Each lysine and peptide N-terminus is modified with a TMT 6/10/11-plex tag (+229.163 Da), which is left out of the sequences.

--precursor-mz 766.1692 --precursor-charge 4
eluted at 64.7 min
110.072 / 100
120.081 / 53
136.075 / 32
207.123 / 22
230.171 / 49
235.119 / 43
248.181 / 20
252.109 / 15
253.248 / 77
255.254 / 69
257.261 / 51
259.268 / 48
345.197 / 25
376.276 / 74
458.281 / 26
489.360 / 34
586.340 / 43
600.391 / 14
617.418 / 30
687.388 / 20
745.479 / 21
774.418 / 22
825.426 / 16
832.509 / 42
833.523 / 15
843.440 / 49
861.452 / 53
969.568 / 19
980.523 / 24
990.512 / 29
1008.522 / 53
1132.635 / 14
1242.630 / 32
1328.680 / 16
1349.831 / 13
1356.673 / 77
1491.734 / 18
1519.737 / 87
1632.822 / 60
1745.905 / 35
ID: DIQTSSFPHNYLLALYHSQQIK
Match confidence: 0.99
Also possible: nothing close
Mods: only the fixed ones
Molecular formula: C135[13C]8H219N33[15N]2O39
Calculated monoisotopic mass: 3060.6439 Da
Mass error: +1.3 ppm
Intensity explained: 80%
Cleavages seen: 19 of 21
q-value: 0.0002
Neutral mass: 3060.648 Da
Residues whose order the peaks leave open: P8-H9, A14-L15
Marked peaks: Imm-H at 110.072; Imm-F at 120.081; Imm-Y at 136.075; internal-PH-CO at 207.123; cleaved tag at 230.171; internal-PH at 235.119; internal-HN at 252.109; b1 at 345.197; y1 at 376.276; b2 at 458.281; y2 at 489.360; b3 at 586.340; y3-NH3 at 600.391; y3 at 617.418; b4 at 687.388; y4 at 745.479; b5 at 774.418; y5 at 832.509; b6-H2O at 843.440; b6 at 861.452; y6 at 969.568; a7 at 980.523; b7-H2O at 990.512; b7 at 1008.522; y7 at 1132.635; b9 at 1242.630; a10 at 1328.680; b10 at 1356.673; a11 at 1491.734; b11 at 1519.737; b12 at 1632.822; b13 at 1745.905

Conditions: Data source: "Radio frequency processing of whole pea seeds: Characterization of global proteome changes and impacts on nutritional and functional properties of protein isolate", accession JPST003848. The sample was taken from Lathyrus oleraceus subsp. oleraceus. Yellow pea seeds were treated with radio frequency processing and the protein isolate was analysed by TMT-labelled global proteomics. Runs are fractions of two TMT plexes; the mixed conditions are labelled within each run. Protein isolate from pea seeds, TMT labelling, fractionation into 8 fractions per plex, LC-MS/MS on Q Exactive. Sample conditions: material: seed protein isolate. Digestion protease: trypsin. MS used: Q Exactive.